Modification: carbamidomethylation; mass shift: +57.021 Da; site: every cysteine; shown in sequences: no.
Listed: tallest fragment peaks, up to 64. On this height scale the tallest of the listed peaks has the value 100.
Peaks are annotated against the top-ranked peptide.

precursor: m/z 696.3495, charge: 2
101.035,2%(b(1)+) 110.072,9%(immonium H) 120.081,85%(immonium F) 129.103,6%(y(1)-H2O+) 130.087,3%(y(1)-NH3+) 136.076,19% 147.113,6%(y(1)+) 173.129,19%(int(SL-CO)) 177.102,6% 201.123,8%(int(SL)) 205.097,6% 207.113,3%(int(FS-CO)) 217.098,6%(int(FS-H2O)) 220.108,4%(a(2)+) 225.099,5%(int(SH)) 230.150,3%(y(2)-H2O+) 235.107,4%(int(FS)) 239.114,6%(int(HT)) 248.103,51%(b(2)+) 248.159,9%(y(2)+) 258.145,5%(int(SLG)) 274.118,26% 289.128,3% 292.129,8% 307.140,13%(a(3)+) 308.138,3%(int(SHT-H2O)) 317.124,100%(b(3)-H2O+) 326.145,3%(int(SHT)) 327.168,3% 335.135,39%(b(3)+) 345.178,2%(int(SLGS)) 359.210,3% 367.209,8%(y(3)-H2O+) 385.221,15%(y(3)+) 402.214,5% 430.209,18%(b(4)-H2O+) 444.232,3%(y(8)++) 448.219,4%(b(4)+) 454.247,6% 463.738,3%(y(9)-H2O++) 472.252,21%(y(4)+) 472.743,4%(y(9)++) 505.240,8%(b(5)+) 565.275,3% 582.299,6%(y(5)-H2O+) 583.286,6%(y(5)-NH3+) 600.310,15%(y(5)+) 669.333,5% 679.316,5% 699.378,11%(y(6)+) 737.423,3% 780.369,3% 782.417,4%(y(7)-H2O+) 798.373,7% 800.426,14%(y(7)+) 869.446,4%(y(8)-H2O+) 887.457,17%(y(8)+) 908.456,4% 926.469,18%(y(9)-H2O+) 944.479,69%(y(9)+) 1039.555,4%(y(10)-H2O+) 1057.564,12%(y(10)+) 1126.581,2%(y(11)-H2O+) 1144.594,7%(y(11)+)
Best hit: (+43.01)-GFSLGSTVQSHTK
Conf.: 0.99
Competing matches: none found
Mods: carbamylation on the N-terminus
Formula: C59H94N18O21
Theoretical neutral mass: 1390.6841 Da
Mass error: +0.3 ppm
Matched intensity: 86%
Source protein: Guanylate-binding protein 1 (GBP1, P32455)
Residues whose order the peaks leave open: none

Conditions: Species: Homo sapiens. Recorded for this sample: material: lung tissue; clinical group: lung squamous cell carcinoma tumor; method: label-free LC-MS/MS, Q Exactive, basic reversed-phase fractionation; fraction: bRPLC fraction 06. Peptides were generated by digestion with trypsin. Ion dissociation was performed by HCD.